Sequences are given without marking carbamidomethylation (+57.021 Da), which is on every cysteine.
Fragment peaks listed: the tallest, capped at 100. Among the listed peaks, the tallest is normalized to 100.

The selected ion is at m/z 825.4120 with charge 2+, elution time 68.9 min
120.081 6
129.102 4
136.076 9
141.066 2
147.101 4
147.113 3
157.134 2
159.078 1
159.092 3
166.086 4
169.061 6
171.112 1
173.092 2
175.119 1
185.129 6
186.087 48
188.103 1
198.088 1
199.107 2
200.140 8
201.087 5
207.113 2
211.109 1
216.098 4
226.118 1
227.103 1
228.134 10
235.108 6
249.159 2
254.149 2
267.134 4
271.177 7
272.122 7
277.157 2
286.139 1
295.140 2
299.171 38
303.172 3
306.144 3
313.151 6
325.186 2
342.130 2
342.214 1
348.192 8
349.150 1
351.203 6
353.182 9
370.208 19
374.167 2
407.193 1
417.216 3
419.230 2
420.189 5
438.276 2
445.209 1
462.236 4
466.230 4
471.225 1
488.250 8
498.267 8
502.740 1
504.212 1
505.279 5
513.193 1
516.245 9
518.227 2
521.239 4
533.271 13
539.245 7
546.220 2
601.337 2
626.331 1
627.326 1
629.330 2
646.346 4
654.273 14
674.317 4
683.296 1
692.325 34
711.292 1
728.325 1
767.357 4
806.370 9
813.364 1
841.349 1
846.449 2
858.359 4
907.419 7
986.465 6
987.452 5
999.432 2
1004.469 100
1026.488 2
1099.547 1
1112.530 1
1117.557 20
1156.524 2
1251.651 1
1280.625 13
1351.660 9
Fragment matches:
mz,ion
120.081,imm(F)
129.102,y1-H2O
136.076,imm(Y)
147.113,y1
157.134,internal IA-CO
169.061,b2-NH3
171.112,internal PT-CO
185.129,internal IA
186.087,b2
188.103,internal TN-CO
198.088,internal TN-H2O
199.107,internal PT
200.140,internal NI-CO
207.113,internal AY-CO
216.098,internal TN
227.103,internal PE
228.134,internal NI
235.108,internal AY
271.177,a3
277.157,y2-NH3
295.140,internal PTN-H2O
299.171,b3
313.151,internal PTN
342.130,internal PED
342.214,a4
348.192,internal IAY
351.203,y3
353.182,b4-NH3
370.208,b4
445.209,y8-H2O 2+
462.236,internal NIAY
466.230,y4
502.740,y9 2+
505.279,a5
516.245,b5-NH3
533.271,b5
539.245,internal PTNPE
546.220,internal PEDGF
629.330,b6-NH3
654.273,internal PTNPED
674.317,y6-H2O
692.325,y6
806.370,y7
907.419,y8
986.465,y9-H2O
987.452,y9-NH3
1004.469,y9
1099.547,y10-H2O
1117.557,y10
1280.625,y11
1351.660,y12
Proposed peptide: ANIAYIPTNPEDGFK [confident, 99%]
Modified residues: none
Formula: C75H112N18O24
Calculated mass: 1648.8097 Da
Backbone bonds with an ion: 11 of 14
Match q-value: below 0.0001
Measured neutral mass: 1648.809 Da

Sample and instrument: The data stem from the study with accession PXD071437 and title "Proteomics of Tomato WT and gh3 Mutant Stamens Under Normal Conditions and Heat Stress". The origin of the sample is Solanum lycopersicum. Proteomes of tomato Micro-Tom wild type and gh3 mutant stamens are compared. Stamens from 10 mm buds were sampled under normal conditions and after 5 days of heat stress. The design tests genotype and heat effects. Proteins were proteolysed with trypsin. The measurements were made on Q Exactive.